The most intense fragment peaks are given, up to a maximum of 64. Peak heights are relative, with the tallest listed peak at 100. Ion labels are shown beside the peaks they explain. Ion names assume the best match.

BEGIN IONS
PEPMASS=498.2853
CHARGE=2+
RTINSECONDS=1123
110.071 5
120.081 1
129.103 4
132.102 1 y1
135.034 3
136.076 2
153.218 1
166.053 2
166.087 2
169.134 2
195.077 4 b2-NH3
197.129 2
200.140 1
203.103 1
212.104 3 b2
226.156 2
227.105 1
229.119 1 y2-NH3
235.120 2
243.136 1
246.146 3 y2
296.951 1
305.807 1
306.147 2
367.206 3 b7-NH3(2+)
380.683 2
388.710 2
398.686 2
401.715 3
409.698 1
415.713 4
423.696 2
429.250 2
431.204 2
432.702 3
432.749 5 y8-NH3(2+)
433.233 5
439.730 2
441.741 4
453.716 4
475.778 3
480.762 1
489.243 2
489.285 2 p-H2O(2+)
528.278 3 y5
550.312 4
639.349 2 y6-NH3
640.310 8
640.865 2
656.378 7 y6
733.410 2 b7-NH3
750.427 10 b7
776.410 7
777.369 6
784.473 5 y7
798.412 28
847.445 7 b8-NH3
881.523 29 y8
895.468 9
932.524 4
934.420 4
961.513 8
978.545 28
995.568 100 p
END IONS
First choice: NPKKPNANL (confidence 99%)
Modified residues: none
Elemental formula: C43H74N14O13
Matched intensity: 50%
Bonds covered: 6 of 8
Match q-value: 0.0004
Taxon: Homo sapiens
Measured neutral mass: 994.556 Da
Order taken from the database: P5-A7

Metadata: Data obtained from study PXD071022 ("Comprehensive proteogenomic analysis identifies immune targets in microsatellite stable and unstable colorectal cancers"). Organism of origin: Homo sapiens. Sample conditions: material: primary tumor tissue (colon); clinical group: colorectal adenocarcinoma; extract: HLA class I peptides (W6/32 immunoprecipitation). No protease step here; the peptides were measured undigested. Instrument: Orbitrap Ascend.